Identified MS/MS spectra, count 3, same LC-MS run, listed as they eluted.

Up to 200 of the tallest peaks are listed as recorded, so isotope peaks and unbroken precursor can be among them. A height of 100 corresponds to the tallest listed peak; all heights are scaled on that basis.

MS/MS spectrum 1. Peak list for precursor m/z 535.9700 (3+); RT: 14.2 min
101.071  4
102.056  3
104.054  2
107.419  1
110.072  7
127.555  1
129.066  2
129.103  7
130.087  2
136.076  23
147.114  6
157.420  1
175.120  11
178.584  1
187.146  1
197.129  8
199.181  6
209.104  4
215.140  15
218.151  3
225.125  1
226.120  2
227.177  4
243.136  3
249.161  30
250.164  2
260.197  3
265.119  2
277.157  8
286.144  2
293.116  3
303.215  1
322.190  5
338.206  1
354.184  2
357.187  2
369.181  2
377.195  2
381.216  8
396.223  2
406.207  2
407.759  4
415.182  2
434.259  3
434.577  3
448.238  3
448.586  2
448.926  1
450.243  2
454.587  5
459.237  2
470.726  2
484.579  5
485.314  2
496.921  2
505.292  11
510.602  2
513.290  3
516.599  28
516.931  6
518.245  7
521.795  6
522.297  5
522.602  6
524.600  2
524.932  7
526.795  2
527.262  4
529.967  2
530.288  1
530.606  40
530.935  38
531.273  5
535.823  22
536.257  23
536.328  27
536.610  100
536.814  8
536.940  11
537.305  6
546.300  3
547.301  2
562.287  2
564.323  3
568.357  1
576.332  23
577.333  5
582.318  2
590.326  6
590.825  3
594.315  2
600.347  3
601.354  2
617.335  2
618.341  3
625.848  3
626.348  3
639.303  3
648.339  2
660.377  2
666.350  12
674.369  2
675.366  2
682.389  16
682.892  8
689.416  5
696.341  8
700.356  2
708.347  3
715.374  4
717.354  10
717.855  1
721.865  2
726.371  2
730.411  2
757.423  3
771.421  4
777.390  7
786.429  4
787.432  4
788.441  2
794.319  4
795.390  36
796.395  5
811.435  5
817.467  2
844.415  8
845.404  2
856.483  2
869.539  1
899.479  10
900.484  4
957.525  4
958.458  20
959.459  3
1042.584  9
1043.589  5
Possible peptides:
1. EILAHPQQIAAMRK (prob. 99%)
Annotated peaks: [(101.07, "Q immonium"), (102.06, "a_1"), (104.05, "M immonium"), (110.07, "H immonium"), (129.10, "y_1-18"), (130.09, "y_1-17"), (147.11, "y_1"), (215.14, "a_2"), (225.13, "b_2-18"), (243.14, "b_2"), (303.22, "y_2"), (322.19, "LAH internal"), (338.21, "b_3-18"), (434.26, "y_3"), (450.24, "b_8-18^2"), (459.24, "b_8^2"), (505.29, "y_4"), (513.29, "y_9-17^2"), (521.80, "y_9^2"), (522.30, "y_9^2 iso1"), (529.97, "precursor-18^3"), (530.29, "precursor-17^3"), (546.30, "b_5-18"), (564.32, "b_5"), (576.33, "y_5"), (577.33, "y_5 iso1"), (590.33, "y_10^2"), (590.83, "y_10^2 iso1"), (617.34, "y_11-17^2"), (625.85, "y_11^2"), (626.35, "y_11^2 iso1"), (682.39, "y_12^2"), (682.89, "y_12^2 iso1"), (689.42, "y_6"), (730.41, "y_13-17^2"), (771.42, "b_7-18"), (817.47, "y_7"), (899.48, "b_8-18"), (900.48, "b_8-18 iso1"), (1042.58, "y_9"), (1043.59, "y_9 iso1")]
Apparently also in the isolation window: LYEEGVYAK, 2+, precursor 536.27. Ions: y_2 218.15, b_2 277.16, y_3 381.22, y_5 537.31, y_6 666.35, y_7 795.39, y_8 958.46

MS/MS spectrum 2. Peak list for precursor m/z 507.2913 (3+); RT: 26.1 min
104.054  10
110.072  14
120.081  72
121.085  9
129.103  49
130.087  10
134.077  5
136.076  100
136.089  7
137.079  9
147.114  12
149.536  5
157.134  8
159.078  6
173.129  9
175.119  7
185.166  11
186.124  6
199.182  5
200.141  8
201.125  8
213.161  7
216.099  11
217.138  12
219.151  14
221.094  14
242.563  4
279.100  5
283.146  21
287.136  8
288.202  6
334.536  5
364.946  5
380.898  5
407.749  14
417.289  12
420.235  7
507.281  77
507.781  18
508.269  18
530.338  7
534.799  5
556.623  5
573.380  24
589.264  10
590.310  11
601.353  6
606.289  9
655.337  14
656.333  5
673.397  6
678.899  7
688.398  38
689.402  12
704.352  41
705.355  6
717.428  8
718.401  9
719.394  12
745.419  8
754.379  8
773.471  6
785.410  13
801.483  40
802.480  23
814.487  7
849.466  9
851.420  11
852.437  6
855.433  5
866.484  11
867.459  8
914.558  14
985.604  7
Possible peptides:
1. YGVSQAILDGVAKAK (prob. 99%)
Annotated peaks: [(129.10, "y_1-18"), (130.09, "y_1-17"), (136.08, "Y immonium"), (137.08, "Y immonium iso1"), (147.11, "y_1"), (200.14, "y_2-18"), (201.13, "y_2-17"), (221.09, "b_2"), (287.14, "SQA internal"), (417.29, "y_4"), (573.38, "y_6"), (589.26, "b_6-17"), (606.29, "b_6"), (678.90, "y_14^2"), (688.40, "y_7"), (689.40, "y_7 iso1"), (801.48, "y_8"), (802.48, "y_8 iso1"), (914.56, "y_9"), (985.60, "y_10")]

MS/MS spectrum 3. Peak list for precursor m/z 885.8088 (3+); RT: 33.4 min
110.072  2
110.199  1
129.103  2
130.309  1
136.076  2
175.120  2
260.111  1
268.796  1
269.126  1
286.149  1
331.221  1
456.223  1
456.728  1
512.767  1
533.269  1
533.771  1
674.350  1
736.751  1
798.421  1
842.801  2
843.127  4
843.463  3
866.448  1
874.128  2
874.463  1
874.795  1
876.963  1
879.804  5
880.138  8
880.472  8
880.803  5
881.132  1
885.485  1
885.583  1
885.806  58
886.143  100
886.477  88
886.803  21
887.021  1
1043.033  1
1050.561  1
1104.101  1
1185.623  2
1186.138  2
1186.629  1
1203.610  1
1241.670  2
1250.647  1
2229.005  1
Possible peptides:
1. ERYPEVHIISGLSNVSFGLPERR (prob. 90%)
Annotated peaks: [(110.07, "H immonium"), (136.08, "Y immonium"), (175.12, "y_1"), (269.13, "b_2-17"), (286.15, "b_2"), (331.22, "y_2"), (456.22, "b_7^2"), (456.73, "b_7^2 iso1"), (512.77, "b_8^2"), (798.42, "b_14^2"), (879.80, "precursor-18^3"), (880.14, "precursor-18^3 iso1"), (880.47, "precursor-18^3 iso2"), (880.80, "precursor-18^3 iso3"), (885.81, "precursor^3"), (886.14, "precursor^3 iso1"), (886.48, "precursor^3 iso2"), (886.80, "precursor^3 iso3"), (1104.10, "y_20^2"), (1185.62, "y_21^2")]

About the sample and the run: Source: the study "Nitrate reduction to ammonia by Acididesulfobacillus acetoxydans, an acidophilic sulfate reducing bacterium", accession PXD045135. Sample species: Acididesulfobacillus acetoxydans. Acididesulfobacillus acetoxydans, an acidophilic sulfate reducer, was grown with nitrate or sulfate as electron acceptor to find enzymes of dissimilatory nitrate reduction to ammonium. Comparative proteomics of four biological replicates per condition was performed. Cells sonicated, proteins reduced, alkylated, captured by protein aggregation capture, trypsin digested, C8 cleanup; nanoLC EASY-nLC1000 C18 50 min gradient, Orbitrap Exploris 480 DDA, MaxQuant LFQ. Sample conditions: strain: DSM 29876; material: cells; medium: anoxic basal medium with glycerol and yeast extract; time: mid-exponential phase; treatment: nitrate as electron acceptor (20 mM nitrate). The digestion used trypsin. How were the spectra acquired? On Orbitrap Exploris 480, using HCD.